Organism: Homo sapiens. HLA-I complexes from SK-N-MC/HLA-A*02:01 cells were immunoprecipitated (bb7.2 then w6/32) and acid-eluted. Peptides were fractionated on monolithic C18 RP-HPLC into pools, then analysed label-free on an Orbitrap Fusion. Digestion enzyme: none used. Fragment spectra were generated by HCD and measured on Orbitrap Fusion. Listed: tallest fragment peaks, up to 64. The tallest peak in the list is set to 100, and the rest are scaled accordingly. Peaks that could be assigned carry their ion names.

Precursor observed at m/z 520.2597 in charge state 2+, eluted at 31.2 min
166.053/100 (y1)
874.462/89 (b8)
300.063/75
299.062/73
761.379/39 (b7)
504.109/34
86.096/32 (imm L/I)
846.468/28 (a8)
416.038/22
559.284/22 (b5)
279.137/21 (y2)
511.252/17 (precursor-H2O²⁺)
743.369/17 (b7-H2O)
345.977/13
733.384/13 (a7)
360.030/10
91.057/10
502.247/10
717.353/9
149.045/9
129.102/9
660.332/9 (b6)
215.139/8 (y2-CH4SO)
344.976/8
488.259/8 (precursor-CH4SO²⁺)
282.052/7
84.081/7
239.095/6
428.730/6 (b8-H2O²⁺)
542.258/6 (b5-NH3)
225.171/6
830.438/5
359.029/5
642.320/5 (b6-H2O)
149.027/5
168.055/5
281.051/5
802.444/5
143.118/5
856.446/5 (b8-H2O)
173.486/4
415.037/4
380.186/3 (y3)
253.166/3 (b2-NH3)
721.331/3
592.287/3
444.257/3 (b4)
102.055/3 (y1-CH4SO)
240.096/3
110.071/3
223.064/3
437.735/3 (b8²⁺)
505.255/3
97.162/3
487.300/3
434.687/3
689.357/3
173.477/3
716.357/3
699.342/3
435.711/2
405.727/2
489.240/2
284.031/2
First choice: RLSSDTTLM(ox)
Confidence in the match: high, 99%
Formula: C41H74N12O17S
Monoisotopic mass: 1038.5016 Da
Precursor error: +3.2 ppm
Protein match: Antigen peptide transporter 2 (TAP2, Q03519)
Position in protein: 252-260
Taxon: Homo sapiens
Measured neutral mass: 1038.505 Da
Order not shown by the fragments: R1-S4